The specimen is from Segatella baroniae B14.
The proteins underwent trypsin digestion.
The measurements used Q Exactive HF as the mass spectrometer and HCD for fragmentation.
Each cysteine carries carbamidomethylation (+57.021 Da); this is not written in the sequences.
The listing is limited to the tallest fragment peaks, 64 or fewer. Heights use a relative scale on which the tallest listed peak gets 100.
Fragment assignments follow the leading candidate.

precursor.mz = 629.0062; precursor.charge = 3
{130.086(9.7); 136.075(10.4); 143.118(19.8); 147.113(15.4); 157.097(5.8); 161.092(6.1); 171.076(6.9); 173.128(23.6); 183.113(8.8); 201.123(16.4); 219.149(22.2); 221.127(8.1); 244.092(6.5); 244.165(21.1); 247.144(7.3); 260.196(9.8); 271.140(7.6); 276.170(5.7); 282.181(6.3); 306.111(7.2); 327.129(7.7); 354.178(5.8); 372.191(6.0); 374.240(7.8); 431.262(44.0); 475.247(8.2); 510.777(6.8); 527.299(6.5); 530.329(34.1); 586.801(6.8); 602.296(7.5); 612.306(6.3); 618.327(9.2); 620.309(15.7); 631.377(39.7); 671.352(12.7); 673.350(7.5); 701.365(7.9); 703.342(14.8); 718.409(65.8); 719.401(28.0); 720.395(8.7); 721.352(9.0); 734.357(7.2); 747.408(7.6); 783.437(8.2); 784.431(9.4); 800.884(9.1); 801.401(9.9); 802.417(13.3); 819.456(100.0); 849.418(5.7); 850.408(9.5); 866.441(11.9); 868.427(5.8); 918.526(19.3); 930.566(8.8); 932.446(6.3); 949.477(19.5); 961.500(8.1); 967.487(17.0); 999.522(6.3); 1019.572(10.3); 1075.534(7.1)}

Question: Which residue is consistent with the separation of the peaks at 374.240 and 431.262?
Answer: Between the peaks lies a gap of 57.022, matching glycine (G), for which the residue mass is 57.021.

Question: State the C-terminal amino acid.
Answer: The residue is lysine (K).

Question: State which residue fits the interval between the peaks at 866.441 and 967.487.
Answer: The peaks are 101.046 apart, matching threonine (T) with residue mass 101.048.

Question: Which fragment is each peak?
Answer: y1 +K at 147.113, y2 +I at 260.196, y3 +N at 374.240, y4 +G at 431.262, y5 +V at 530.329, y6 +T at 631.377, y7 +S at 718.409, y8 +T at 819.456, y9 +V at 918.526, y10 +T at 1019.572, b2 +VF at 247.144, b5 +KNE at 618.327, b7 +TF at 866.441, b8 +T at 967.487, y1-NH3 at 130.086, b6-H2O at 701.365, b7-NH3 at 849.418, b8-H2O at 949.477, b8-H2O(2+) at 475.247, a2 at 219.149, internal VG at 157.097, internal TV-CO at 173.128, internal TV-H2O at 183.113, internal TV at 201.123, internal NE at 244.092, internal VGN at 271.140, internal FK at 276.170

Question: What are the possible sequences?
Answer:
1. VFKNETFTVTSTVGNIK (confidence 99%)